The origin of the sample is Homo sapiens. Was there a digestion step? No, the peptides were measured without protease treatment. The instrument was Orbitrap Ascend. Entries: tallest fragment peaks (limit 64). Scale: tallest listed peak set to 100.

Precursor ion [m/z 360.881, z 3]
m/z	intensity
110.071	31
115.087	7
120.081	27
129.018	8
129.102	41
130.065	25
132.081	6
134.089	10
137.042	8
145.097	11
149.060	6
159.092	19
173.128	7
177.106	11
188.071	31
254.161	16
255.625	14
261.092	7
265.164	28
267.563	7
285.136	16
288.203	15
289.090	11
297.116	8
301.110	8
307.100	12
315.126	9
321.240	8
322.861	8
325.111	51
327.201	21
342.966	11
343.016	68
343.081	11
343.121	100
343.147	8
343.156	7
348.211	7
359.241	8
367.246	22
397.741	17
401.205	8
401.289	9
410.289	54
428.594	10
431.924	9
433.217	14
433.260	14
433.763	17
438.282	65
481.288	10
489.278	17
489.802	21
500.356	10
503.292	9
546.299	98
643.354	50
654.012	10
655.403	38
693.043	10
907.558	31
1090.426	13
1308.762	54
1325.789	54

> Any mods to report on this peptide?
Negative.

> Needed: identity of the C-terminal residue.
Leucine or isoleucine, written L/I.

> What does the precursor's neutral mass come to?
Using (m/z − 1.00728) × 3, the mass is 1079.621 Da.

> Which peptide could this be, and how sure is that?
- RPLAPGGGSRL	0.99

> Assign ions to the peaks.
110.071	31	?
115.087	7	?
120.081	27	?
129.018	8	?
129.102	41	?
130.065	25	?
132.081	6	?
134.089	10	?
137.042	8	?
145.097	11	?
149.060	6	?
159.092	19	?
173.128	7	?
177.106	11	?
188.071	31	?
254.161	16	b2
255.625	14	?
261.092	7	?
265.164	28	?
267.563	7	?
285.136	16	?
288.203	15	y2
289.090	11	?
297.116	8	?
301.110	8	?
307.100	12	?
315.126	9	?
321.240	8	?
322.861	8	?
325.111	51	?
327.201	21	?
342.966	11	?
343.016	68	?
343.081	11	?
343.121	100	?
343.147	8	?
343.156	7	?
348.211	7	?
359.241	8	?
367.246	22	b3
397.741	17	?
401.205	8	?
401.289	9	?
410.289	54	a4
428.594	10	?
431.924	9	?
433.217	14	?
433.260	14	?
433.763	17	?
438.282	65	b4
481.288	10	?
489.278	17	y5
489.802	21	?
500.356	10	?
503.292	9	?
546.299	98	y6
643.354	50	y7
654.012	10	?
655.403	38	?
693.043	10	?
907.558	31	?
1090.426	13	?
1308.762	54	?
1325.789	54	?

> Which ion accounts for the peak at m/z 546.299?
Peak m/z 546.299 -> y6: the last 6 residues (GGGSRL), charge 1+.

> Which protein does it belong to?
V-set and immunoglobulin domain-containing protein 10-like (VSIG10L, Q86VR7), residues 618 to 628.